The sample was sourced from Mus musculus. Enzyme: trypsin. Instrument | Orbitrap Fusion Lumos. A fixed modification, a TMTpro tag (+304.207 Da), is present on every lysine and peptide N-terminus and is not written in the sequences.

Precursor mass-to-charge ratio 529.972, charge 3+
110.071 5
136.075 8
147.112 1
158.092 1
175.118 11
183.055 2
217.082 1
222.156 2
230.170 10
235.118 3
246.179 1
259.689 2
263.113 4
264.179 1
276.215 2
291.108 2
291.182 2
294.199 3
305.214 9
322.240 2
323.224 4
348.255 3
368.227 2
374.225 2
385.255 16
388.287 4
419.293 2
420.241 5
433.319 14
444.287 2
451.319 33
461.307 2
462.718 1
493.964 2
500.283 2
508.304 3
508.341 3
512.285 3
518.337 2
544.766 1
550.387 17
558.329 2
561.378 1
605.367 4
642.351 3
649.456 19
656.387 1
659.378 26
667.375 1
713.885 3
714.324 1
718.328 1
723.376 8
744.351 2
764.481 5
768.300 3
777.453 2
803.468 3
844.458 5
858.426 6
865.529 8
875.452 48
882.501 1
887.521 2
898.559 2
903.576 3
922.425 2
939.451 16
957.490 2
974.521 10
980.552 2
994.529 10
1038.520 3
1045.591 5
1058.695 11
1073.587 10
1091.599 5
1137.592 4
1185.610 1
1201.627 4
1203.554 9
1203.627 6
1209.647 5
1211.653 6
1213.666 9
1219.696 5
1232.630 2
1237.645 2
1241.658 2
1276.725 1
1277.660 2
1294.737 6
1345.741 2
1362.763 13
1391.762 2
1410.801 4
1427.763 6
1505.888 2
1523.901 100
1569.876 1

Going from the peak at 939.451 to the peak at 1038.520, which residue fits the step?
gap=99.069; residue=valine (V); residue mass=99.068

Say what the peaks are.
305.214 (intact tag) | 433.319 (a1) | 451.319 (y1) | 550.387 (y2) | 649.456 (y3) | 659.378 (b3-CH4SO) | 723.376 (b3) | 764.481 (y4) | 865.529 (y5) | 875.452 (b5-CH4SO) | 922.425 (b5-NH3) | 939.451 (b5) | 974.521 (b6-CH4SO) | 980.552 (y6) | 1038.520 (b6) | 1073.587 (b7-CH4SO) | 1137.592 (b7)

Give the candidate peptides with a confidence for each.
RM(+15.99)DTDVVK
Estimated probability: 0.99
Alternatives: none in contention

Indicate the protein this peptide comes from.
Ubiquitin-conjugating enzyme E2 H (Ube2h, P62257), residues 10 to 17.

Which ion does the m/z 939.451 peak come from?
m/z 939.451 corresponds to b5, i.e. the first 5 residues (RMDTD), charge 1+.

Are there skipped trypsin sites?
1 found, after R1.